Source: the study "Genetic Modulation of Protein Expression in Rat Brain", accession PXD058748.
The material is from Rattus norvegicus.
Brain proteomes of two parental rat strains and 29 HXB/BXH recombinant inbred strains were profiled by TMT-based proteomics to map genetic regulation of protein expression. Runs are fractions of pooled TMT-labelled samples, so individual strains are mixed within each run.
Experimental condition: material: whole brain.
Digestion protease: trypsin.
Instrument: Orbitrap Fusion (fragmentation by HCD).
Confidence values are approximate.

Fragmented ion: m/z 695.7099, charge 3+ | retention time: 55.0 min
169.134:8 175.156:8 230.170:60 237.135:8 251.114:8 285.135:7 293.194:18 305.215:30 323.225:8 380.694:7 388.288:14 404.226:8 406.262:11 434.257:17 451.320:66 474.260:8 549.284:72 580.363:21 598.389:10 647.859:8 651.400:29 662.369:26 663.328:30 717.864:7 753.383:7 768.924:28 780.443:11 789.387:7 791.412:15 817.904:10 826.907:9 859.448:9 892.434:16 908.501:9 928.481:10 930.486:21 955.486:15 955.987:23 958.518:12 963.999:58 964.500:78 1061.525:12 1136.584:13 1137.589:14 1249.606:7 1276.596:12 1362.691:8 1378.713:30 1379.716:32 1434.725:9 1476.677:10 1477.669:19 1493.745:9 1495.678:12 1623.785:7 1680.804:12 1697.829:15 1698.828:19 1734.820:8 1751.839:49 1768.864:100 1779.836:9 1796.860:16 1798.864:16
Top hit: (tmtpro)-EDIERMVQEAEK(tmtpro)
Posterior probability: 99%
Modified residues: a TMTpro tag on the N-terminus and a TMTpro tag on K12
Calculated mass: 2084.1069 Da
Explained intensity: 33%
Observed mass: 2084.108 Da
Stretches of unproven order: M6-V7
Peaks accounted for: 305.215 is tag ion, 406.262 is a1, 434.257 is b1, 451.320 is y1, 474.260 is b5^2, 549.284 is b2, 580.363 is y2, 647.859 is y8^2, 651.400 is y3, 662.369 is b3, 717.864 is b9^2, 753.383 is b10^2, 768.924 is y10^2, 780.443 is y4, 791.412 is b4, 817.904 is b11^2, 908.501 is y5, 930.486 is b5-NH3, 1061.525 is b6-NH3, 1434.725 is b9